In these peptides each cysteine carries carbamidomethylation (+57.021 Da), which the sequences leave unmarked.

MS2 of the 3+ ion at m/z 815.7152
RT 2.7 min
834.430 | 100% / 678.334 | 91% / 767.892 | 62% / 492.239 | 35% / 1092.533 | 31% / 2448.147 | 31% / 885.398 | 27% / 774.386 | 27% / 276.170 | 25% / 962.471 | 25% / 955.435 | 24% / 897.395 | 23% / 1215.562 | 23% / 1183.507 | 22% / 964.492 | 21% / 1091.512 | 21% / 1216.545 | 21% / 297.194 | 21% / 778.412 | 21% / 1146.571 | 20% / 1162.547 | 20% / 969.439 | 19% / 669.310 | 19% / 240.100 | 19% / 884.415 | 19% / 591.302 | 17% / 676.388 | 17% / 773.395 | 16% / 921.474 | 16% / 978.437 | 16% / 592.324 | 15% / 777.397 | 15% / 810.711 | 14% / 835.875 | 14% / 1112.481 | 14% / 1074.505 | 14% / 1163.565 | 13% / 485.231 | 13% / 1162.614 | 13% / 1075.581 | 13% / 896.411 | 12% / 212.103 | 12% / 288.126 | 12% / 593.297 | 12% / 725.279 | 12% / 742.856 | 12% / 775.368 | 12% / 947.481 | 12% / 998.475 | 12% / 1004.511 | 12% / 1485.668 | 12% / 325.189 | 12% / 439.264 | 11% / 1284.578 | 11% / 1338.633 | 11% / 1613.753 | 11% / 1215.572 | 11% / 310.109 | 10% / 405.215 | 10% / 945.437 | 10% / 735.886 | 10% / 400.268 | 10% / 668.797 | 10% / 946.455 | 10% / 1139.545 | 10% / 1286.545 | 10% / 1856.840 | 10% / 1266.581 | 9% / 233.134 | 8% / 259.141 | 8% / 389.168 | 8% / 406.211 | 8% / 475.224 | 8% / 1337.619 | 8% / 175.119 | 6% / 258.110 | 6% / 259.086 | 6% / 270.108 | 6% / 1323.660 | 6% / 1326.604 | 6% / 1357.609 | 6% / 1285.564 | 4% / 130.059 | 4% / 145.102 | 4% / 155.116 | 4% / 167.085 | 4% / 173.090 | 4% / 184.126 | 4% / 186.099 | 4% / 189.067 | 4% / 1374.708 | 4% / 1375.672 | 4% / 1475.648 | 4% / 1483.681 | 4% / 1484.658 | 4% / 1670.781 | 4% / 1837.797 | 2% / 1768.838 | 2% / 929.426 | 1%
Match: MGVVGHDQATDATAEQGVSVSETR, probability 99%
Modifications: none
Molecular formula: C98H161N31O40S
Mass error: -0.0 ppm
Backbone bonds with an ion: 12 of 23
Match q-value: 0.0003
Measured neutral mass: 2444.124 Da
Ions assigned: 175.119 [y(1)]; 189.067 [b(2)]; 259.141 [y(2)-NH3]; 276.170 [y(2)]; 310.109 [int GHD]; 405.215 [y(3)]; 475.224 [y(4)-NH3]; 492.239 [y(4)]; 591.302 [y(5)]; 668.797 [b(14)-H2O(2+)]; 678.334 [y(6)]; 777.397 [y(7)]; 834.430 [y(8)]; 884.415 [b(18)(2+)]; 945.437 [y(9)-NH3]; 962.471 [y(9)]; 978.437 [b(10)-H2O]; 1074.505 [y(10)-NH3]; 1091.512 [y(10)]; 1162.547 [y(11)]; 1837.797 [b(19)-NH3]

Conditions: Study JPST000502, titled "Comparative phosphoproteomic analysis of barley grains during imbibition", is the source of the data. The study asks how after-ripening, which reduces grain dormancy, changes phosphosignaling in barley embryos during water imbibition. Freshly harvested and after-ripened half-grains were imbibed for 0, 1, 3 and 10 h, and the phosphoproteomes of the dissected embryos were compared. The sample: organism: Hordeum vulgare; strain: Golden Promise; material: embryo; extract: phosphopeptide enrichment (HAMMOC, titania). The proteins had been digested by trypsin. Mass spectrometer used: TripleTOF 5600.